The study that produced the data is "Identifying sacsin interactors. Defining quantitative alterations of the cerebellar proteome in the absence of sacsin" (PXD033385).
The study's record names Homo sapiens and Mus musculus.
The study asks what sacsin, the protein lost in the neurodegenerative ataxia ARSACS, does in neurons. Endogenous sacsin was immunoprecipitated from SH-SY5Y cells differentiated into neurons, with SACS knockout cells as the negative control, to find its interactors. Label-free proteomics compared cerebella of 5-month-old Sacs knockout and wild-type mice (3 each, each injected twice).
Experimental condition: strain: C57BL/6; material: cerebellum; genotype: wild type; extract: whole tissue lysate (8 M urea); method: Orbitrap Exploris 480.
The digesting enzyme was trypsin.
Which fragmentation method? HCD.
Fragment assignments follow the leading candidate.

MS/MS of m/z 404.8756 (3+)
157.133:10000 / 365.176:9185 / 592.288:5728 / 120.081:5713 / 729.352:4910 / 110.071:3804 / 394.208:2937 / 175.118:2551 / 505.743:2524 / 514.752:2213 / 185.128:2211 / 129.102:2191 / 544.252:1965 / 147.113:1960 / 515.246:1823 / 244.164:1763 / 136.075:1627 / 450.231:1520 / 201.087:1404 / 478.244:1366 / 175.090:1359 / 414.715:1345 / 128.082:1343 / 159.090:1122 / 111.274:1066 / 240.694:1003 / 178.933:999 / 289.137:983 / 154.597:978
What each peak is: 175.118 -> y1 +R | 478.244 -> y4 +TAM | 592.288 -> y5 +N | 729.352 -> y6 +H | 365.176 -> y6(2+) | 414.715 -> y7(2+) +V | 450.231 -> y8(2+) +A | 514.752 -> y9(2+) +E | 185.128 -> b2 +AI | 289.137 -> y2-NH3 | 505.743 -> y9-H2O(2+) | 157.133 -> a2 | 201.087 -> internal EA | 110.071 -> imm H
Top candidate: AIEAVHNTAMR (confident, 99%)
PTMs: none; Chemical formula: C50H85N17O16S; Theoretical neutral mass: 1211.6081 Da; Explained intensity: 64%; Bond coverage: 7 of 10; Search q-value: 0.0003; Precursor neutral mass: 1211.605 Da; Order not fixed by the main ion series: A1-I2, T8-M10